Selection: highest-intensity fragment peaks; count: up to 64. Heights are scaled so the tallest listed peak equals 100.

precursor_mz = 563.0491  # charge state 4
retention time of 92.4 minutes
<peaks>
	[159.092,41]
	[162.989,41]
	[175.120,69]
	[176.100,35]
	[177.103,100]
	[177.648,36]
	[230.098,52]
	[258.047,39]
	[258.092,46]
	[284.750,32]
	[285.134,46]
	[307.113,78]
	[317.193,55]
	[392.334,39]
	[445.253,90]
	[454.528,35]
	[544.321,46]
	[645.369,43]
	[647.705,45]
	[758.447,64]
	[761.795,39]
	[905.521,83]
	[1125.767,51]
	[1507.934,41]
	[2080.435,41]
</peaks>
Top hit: GFPC[Carbamidomethyl]SLWVLFHFLTVQAAR (strong, 90%)
Chemical formula: C108H157N27O24S; Precursor error: +2.6 ppm; Matched intensity: 57%; Backbone bonds with an ion: 7 of 18; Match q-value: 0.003; Protein match: Sulfhydryl oxidase 1 (QSOX1, O00391); Species: Homo sapiens; Precursor neutral mass: 2248.167 Da; Order not fixed by the main ion series: G1-H11
Labelled peaks:
m/z 159.092: imm(W)
m/z 175.120: y1
m/z 177.103: a2
m/z 230.098: internal PC[Carbamidomethyl]-CO
m/z 258.092: internal PC[Carbamidomethyl]
m/z 285.134: internal FH
m/z 317.193: y3
m/z 445.253: y4
m/z 544.321: y5
m/z 645.369: y6
m/z 758.447: y7
m/z 905.521: y8

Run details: Source organism: Homo sapiens. Sample details: strain: MDA-MB-231; material: conditioned medium (secretome); health: breast cancer; time: 48 h conditioning. Digestion of the proteins employed trypsin. Instrument used: Q Exactive HF.